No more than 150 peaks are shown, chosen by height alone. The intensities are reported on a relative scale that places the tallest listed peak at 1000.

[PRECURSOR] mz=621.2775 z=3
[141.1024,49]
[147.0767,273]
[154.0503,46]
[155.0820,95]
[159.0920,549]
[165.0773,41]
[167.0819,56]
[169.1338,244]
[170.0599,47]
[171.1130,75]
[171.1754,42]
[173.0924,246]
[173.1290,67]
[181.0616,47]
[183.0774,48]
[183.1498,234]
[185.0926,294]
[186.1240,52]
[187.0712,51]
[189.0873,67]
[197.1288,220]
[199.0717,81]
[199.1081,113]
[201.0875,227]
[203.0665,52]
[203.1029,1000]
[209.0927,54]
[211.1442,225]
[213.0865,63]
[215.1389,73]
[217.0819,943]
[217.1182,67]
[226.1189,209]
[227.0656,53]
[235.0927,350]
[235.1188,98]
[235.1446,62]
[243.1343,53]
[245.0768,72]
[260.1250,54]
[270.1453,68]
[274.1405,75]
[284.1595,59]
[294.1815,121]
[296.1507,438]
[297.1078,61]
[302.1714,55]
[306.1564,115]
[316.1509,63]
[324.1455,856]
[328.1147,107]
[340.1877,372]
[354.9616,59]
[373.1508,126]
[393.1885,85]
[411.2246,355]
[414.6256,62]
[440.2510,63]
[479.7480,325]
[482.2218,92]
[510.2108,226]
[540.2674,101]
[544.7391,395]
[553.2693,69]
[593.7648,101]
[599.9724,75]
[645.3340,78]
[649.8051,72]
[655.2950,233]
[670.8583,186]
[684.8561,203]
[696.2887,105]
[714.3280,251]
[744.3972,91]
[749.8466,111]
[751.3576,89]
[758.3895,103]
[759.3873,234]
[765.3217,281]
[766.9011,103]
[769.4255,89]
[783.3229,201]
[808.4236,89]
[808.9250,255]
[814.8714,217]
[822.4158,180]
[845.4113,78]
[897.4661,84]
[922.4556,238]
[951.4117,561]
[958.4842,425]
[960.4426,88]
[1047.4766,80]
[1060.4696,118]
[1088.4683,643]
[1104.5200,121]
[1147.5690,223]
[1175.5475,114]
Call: HWGEWSPAHPLEAEDT, near certain
Elemental formula: C84H112N22O27
Theoretical neutral mass: 1860.8067 Da
Precursor error: +2.1 ppm
Explained intensity: 42%
Bond coverage: 10 of 15
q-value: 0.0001
Protein's organism: Mus musculus
Measured neutral mass: 1860.811 Da
Stretches of unproven order: H1-W2, G3-E4, P7-A8, P10-L11, D15-T16
Annotation:
159.0920 → imm(W)
217.0819 → y2-H2O
235.0927 → y2
296.1507 → a2
306.1564 → internal PAH
324.1455 → b2
340.1877 → internal PLE
373.1508 → internal WGE
393.1885 → internal SPAH
411.2246 → internal PLEA
510.2108 → b4
540.2674 → internal PLEAE
544.7391 → b9 2+
645.3340 → internal PAHPLE
649.8051 → b11 2+
655.2950 → internal PLEAED
696.2887 → b5
714.3280 → b12 2+
749.8466 → b13 2+
783.3229 → b6
951.4117 → b8
1060.4696 → a9
1088.4683 → b9

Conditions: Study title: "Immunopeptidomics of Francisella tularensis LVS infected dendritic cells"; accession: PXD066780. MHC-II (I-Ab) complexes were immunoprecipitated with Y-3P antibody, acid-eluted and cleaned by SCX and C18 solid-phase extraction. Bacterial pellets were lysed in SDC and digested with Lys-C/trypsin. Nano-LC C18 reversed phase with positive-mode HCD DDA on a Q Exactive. No digest: the peptides were measured without adding a protease. These spectra were measured on Q Exactive.